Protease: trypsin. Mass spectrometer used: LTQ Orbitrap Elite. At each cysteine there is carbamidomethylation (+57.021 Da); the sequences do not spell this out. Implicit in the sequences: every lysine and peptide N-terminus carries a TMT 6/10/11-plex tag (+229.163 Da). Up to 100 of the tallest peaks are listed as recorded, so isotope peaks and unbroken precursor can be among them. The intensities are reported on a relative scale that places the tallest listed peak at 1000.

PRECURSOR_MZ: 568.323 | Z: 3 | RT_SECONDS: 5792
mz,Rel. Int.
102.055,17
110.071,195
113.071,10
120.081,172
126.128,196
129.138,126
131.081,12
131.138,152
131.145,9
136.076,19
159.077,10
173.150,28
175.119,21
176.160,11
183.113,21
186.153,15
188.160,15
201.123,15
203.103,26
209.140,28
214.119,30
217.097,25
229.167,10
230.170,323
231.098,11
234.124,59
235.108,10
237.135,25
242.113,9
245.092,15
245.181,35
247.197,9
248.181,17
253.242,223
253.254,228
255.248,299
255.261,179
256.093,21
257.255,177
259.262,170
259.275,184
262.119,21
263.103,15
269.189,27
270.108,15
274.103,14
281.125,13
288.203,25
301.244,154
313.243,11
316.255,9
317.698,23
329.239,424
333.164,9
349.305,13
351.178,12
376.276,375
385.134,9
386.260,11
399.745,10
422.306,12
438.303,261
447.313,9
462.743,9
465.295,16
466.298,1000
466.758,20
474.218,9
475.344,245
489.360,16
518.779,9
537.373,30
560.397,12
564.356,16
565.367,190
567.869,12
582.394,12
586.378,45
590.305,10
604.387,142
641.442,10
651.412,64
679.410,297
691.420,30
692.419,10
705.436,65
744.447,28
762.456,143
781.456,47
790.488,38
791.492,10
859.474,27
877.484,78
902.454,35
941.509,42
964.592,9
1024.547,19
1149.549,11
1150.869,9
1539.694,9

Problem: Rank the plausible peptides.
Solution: VHVNFN[Deamidated]GTEVK
Certainty: confident, 99%
Close rivals: none

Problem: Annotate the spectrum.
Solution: y1 (376.28); y2 (475.34); y3 (604.39); y4 (705.44); y5 (762.46); y6 (877.48); y7 (1024.55); b1 (329.24); b2 (466.30); b3 (565.37); b4 (679.41); b6 (941.51); y3-H2O (586.38); y5-H2O (744.45); y6-H2O (859.47); b6-NH3^2 (462.74); a1 (301.24); a2 (438.30); a3 (537.37); a4 (651.41); int. GT-CO (131.08); int. GT (159.08); int. TE-CO (203.10); int. HV-CO (209.14); int. VN (214.12); int. TE (231.10); int. NF-CO (234.12); int. FN[Deamidated]-CO (235.11); int. HV (237.14); int. N[Deamidated]GT-H2O (256.09); int. NF (262.12); int. FN[Deamidated] (263.10); int. N[Deamidated]GT (274.10); int. HVN (351.18); imm E (102.06); imm H (110.07); imm F (120.08); intact tag (230.17); reporter ion (126.13); reporter ion (129.14); reporter ion (131.14); reporter ion (131.15)

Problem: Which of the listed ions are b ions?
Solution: b1, b2, b3, b4 and b6.